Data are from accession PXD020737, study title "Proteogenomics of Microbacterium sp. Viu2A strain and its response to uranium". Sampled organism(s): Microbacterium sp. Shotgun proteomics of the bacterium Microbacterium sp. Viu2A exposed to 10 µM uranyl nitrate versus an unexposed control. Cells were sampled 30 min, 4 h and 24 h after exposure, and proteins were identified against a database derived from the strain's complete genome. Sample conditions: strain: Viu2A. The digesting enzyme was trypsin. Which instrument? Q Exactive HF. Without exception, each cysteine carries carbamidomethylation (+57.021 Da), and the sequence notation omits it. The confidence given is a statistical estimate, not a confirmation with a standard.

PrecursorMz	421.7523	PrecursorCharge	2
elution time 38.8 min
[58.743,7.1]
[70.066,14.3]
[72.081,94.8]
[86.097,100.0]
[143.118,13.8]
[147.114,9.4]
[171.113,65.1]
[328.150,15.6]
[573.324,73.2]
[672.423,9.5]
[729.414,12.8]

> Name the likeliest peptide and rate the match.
{"IGVPTEVK": 0.99}

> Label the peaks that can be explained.
imm(L/I)	86.097
imm(V)	72.081
y5	573.324
b2	171.113
internal PTE	328.150
imm(P)	70.066
a2	143.118
y7	729.414
y1	147.114